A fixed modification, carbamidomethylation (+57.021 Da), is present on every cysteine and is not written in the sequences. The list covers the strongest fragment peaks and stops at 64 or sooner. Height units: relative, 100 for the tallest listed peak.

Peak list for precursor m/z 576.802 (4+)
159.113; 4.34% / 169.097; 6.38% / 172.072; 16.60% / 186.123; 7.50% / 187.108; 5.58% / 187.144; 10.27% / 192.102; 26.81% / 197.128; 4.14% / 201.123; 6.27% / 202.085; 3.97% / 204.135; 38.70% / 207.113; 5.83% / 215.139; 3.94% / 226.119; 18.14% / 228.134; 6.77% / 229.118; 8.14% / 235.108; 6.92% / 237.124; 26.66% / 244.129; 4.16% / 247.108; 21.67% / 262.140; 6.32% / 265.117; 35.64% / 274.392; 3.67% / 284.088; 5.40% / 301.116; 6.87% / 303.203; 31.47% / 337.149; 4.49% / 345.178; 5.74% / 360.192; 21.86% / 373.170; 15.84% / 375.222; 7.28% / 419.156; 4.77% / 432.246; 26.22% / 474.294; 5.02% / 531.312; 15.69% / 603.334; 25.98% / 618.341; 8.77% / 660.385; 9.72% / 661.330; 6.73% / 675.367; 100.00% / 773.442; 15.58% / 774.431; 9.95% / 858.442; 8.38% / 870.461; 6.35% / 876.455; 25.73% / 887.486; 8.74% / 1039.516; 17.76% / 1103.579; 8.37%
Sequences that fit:
* YTINPAIAHGISEYVGSVEVGK (0.90)
PTMs: none
Molecular formula: C104H162N26O33
Calculated mass: 2303.1798 Da
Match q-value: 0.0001
Measured neutral mass: 2303.179 Da
Order not shown by the fragments: Y1-T2, I3-P5, A6-Y14, G21-K22
What each peak is: y2 at 204.135 | y3 at 303.203 | y4 at 432.246 | y5 at 531.312 | y6 at 618.341 | y7 at 675.367 | y8 at 774.431 | y17²⁺ at 858.442 | b2 at 265.117 | y2-H2O at 186.123 | y2-NH3 at 187.108 | b2-H2O at 247.108 | b3-H2O at 360.192 | a2 at 237.124 | PA internal at 169.097 | TI-CO internal at 187.144 | TI-H2O internal at 197.128 | IS internal at 201.123 | TI internal at 215.139 | VGS-H2O internal at 226.119 | IN internal at 228.134 | VE internal at 229.118 | VGS internal at 244.129 | GSVE internal at 373.170

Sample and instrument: Conditions of this sample: organism: Helicobacter pylori. Enzyme used for proteolysis: trypsin.